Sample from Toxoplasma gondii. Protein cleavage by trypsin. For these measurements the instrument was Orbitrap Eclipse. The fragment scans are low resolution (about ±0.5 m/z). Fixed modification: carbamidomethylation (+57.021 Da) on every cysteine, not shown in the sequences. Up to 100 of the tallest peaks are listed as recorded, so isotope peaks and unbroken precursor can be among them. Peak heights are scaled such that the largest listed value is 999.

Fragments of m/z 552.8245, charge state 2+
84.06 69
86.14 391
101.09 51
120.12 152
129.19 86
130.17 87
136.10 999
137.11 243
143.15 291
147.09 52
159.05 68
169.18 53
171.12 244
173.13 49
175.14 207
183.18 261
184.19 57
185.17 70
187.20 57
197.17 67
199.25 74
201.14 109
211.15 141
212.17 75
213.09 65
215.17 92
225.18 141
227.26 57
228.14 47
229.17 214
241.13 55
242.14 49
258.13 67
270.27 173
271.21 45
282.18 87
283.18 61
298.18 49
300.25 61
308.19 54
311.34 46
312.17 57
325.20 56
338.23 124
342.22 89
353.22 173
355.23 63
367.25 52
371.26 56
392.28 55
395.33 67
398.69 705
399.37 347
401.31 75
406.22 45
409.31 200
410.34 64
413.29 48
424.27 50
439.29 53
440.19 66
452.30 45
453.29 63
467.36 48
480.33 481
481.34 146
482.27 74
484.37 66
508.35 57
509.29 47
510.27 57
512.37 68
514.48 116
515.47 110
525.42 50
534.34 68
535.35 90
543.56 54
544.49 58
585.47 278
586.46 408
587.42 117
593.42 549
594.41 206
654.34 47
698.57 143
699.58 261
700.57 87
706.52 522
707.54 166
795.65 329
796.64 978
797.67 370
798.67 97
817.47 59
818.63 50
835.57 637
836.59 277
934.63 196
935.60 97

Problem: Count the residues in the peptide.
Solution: The peptide is 10 residues long.

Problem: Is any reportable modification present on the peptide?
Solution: No, there is none to report.

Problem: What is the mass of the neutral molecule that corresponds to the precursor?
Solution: Evaluating 2 × (m/z − 1.00728) gives 1103.634 Da.

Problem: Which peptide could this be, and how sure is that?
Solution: GLVELLAAYR
Match confidence: 0.99

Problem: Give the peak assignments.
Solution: imm L/I 86.14; imm Y 136.10; a2 143.15; b2 171.12; y1 175.14; b3 270.27; y2 338.23; a4 371.26; y3-NH3 392.28; b4 399.37; y3 409.31; y3 isotope 410.34; y4 480.33; y4 isotope 481.34; a5 484.37; b5 512.37; y5 593.42; y5 isotope 594.41; y6 706.52; y6 isotope 707.54; y7-H2O 817.47; y7 835.57; y7 isotope 836.59; y8 934.63; y8 isotope 935.60